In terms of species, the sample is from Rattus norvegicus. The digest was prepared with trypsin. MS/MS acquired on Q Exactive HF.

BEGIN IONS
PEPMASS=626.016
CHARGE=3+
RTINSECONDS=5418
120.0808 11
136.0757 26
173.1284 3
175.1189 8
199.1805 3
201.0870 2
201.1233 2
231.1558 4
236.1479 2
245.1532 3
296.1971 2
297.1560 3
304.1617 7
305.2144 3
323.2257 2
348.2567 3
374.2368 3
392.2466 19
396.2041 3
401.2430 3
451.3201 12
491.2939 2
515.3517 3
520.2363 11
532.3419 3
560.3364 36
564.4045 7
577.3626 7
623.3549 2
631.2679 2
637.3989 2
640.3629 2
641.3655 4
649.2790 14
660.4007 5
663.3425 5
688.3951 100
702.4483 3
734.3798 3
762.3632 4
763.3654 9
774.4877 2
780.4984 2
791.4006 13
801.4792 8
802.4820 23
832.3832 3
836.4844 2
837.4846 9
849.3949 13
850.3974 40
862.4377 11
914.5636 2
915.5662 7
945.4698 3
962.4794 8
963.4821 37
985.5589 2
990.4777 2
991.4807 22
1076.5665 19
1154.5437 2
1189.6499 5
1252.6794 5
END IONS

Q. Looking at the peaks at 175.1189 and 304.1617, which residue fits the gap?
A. With a residue mass of 129.0426, glutamate (E) matches the gap of 129.0428.

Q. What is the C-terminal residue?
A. Arginine, written R.

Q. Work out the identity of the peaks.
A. 175.1189 y1, 304.1617 y2, 520.2363 y4, 649.2790 y5, 762.3632 y6, 849.3949 y7, 962.4794 y8, 392.2466 b1, 560.3364 b3, 688.3951 b4, 801.4792 b5, 914.5636 b6, 631.2679 y5-H2O, 532.3419 a3, 660.4007 a4, 173.1284 internal-IS-CO, 201.1233 internal-IS, 297.1560 internal-PAQ, 305.2144 intact tag

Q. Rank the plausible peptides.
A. [+304.2071]-SPAQILISLESEER, probability 0.99

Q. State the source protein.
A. Dystrophin (Dmd, P11530), residues 3482 to 3495.

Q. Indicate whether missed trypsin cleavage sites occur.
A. There are none.

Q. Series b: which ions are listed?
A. b1, b3, b4, b5 and b6.